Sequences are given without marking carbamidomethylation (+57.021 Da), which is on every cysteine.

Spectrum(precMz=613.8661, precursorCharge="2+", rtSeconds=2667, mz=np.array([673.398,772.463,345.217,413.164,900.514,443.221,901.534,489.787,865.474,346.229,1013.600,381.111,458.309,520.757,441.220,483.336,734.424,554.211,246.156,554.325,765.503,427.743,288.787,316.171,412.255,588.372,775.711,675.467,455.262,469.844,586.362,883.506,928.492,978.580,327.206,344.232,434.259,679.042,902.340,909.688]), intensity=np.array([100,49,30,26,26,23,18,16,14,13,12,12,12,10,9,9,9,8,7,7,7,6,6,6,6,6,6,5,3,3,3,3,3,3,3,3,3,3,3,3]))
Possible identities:
- [Carbamyl]-AVIQVSQIVAR 0.80
Fragment assignments: y2+ +AR (246.156), y4+ +IV (458.309), y5+ +Q (586.362), y6+ +S (673.398), y7+ +V (772.463), y8+ +Q (900.514), y9+ +I (1013.600), b3+ +[Carbamyl]-AVI (327.206), b4+ +Q (455.262), b5+ +V (554.325), y8-NH3+ (883.506), b8-NH3+ (865.474), internal QIVA (412.255), internal QVSQ (443.221)

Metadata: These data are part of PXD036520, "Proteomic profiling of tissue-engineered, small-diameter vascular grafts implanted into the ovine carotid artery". The sample was taken from Ovis aries. Digestion protease: trypsin. The instrument was timsTOF Pro.